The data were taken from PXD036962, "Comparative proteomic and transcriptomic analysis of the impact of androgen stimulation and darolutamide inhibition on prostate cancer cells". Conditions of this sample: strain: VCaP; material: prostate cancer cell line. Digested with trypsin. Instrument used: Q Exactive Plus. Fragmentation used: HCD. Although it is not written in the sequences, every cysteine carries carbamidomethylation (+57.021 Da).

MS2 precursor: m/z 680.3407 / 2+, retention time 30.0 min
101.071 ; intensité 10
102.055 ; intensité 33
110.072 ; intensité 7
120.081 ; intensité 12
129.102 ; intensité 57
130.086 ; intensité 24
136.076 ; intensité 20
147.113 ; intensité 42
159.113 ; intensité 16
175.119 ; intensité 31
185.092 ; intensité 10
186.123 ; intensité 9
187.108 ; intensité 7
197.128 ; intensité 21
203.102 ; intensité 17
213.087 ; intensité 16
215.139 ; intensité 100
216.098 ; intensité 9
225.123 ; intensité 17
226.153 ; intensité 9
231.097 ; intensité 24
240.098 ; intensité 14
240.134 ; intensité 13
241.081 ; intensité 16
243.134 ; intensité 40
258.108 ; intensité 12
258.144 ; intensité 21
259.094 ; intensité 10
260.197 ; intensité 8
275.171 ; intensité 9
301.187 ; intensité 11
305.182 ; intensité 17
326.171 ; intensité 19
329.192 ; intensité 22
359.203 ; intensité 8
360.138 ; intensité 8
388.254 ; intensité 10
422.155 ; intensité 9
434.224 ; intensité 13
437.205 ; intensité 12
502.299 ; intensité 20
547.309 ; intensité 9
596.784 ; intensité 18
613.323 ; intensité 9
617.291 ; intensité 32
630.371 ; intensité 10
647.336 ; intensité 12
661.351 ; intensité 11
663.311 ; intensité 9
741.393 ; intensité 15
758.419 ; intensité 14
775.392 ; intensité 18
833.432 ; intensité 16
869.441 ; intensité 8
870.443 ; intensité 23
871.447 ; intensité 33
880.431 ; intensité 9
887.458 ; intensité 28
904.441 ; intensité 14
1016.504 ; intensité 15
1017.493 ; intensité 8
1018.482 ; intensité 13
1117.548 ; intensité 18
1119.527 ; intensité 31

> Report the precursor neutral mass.
1358.667 Da, obtained as 2 × (m/z − 1.00728).

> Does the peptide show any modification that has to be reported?
None to report.

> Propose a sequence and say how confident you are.
* ELTEEQQNLQK | 99%

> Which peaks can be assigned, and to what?
imm Q 101.07
a(1) 102.06
y(1)-H2O 129.10
y(1)-NH3 130.09
y(1) 147.11
int. TE-CO 203.10
int. TE-H2O 213.09
a(2) 215.14
b(2)-H2O 225.12
int. TE 231.10
int. EQ-H2O 240.10
int. EE-H2O 241.08
b(2) 243.13
int. EQ 258.11
y(2)-NH3 258.14
int. EE 259.09
y(2) 275.17
b(3)-H2O 326.17
int. TEE 360.14
y(3) 388.25
y(4) 502.30
y(6)-NH3 741.39
y(6) 758.42
y(7)-H2O 869.44
y(7) 887.46
y(8) 1016.50
y(9) 1117.55
Looks chimeric with: IETNENNLESAK (2+), giving y(3) 305.18, y(4) 434.22, y(5) 547.31, y(6) 661.35, y(7) 775.39, y(8) 904.44, y(9) 1018.48, y(10) 1119.53